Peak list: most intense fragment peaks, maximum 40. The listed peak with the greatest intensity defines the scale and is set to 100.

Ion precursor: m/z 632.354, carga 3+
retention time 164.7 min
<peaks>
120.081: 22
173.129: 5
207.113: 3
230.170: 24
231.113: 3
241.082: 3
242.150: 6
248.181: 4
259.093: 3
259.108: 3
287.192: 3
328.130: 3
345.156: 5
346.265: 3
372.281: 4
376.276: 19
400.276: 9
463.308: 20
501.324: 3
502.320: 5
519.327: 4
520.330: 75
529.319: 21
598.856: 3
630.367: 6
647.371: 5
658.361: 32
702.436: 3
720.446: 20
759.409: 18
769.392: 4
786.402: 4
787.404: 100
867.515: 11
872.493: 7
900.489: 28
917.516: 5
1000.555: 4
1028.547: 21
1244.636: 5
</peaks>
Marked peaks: 376.276: y1; 463.308: y2; 520.330: y3; 720.446: y5; 867.515: y6; 287.192: b1; 400.276: b2; 529.319: b3; 658.361: b4; 787.404: b5; 900.489: b6; 1028.547: b7; 502.320: y3-H2O; 702.436: y5-H2O; 769.392: b5-H2O; 1244.636: b9-H2O; 372.281: a2; 501.324: a3; 630.367: a4; 759.409: a5; 872.493: a6; 1000.555: a7; 241.082: internal-EE-H2O; 242.150: internal-LQ; 259.093: internal-EE; 120.081: Imm-F; 230.170: tag ion
ID: (tmt)-GLEEELQFSLGSK(tmt)
Probability correct: 99%
Next best: none
Chemical formula: C79[13C]8H141N17[15N]2O27 | Monoisotopic mass: 1894.0453 Da | Cleavages seen: 11 of 12 | Measured neutral mass: 1894.040 Da

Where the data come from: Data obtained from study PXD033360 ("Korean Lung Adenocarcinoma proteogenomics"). The analysed material came from Homo sapiens. Sample conditions: material: lung tissue; clinical group: never-smoker lung adenocarcinoma without EGFR or ALK alteration; extract: tryptic peptides, high-pH reversed-phase fraction, global proteome; fraction: 15. The sample was digested using trypsin. Instrument: Q Exactive (fragmentation by HCD).